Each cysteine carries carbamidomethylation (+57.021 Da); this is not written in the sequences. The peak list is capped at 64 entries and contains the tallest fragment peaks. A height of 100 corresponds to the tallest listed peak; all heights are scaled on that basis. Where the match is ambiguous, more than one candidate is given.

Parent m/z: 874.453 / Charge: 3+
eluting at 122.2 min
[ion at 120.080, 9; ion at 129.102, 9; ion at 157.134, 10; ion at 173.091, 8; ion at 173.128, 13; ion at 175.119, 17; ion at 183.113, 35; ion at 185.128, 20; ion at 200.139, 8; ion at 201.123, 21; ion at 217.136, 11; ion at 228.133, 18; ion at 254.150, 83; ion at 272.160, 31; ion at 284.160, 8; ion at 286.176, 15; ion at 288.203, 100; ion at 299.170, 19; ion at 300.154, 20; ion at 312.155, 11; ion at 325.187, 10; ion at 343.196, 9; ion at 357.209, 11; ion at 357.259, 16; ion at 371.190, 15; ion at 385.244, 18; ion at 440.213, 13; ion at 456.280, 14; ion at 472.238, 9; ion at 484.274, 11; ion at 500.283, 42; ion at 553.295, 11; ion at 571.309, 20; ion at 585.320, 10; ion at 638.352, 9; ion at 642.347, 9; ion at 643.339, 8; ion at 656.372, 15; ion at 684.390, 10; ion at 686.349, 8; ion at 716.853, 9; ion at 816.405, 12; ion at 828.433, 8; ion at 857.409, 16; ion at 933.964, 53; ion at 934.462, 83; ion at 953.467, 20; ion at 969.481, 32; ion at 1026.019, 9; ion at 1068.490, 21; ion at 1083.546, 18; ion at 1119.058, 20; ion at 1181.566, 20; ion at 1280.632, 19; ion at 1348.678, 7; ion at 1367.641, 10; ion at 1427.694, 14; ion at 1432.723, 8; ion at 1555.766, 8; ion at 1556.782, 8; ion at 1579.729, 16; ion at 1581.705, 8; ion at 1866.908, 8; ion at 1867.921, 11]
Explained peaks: {"imm(F)": 120.080, "int AL-CO": 157.134, "int TA": 173.091, "a2": 173.128, "y1": 175.119, "b2-H2O": 183.113, "int AL": 185.128, "int VQ-CO": 200.139, "b2": 201.123, "int VQ": 228.133, "b3-H2O": 254.150, "b3": 272.160, "int TAL": 286.176, "y2": 288.203, "int LAD": 300.154, "int PDV": 312.155, "int ALAD": 371.190, "b4": 385.244, "int PDVQ": 440.213, "b5": 456.280, "y4": 500.283, "b6-H2O": 553.295, "b6": 571.309, "y6-H2O": 638.352, "y6": 656.372, "b7": 684.390, "int PDVQFV": 686.349, "y7": 816.405, "y16^2": 933.964, "y16^2 isotope": 934.462, "y8": 953.467, "y17^2": 969.481, "y18^2": 1026.019, "y9": 1068.490, "y19^2": 1083.546, "y20^2": 1119.058, "y10": 1181.566, "y11": 1280.632, "y12": 1427.694, "y13": 1555.766, "y13 isotope": 1556.782, "y16": 1866.908, "y16 isotope": 1867.921}
Sequence: VTALADLAPDVQFVLDHCGVPDIR [near certain, 99%]
Mods: only the fixed ones | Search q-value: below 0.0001 | Precursor neutral mass: 2620.337 Da | Residues whose order the peaks leave open: V1-T2, P9-V11, G19-V20, P21-D22

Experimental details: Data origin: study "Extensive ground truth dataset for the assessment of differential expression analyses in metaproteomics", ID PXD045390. Digestion of the proteins employed trypsin. Instrument: Orbitrap Exploris 480 (fragmentation by HCD).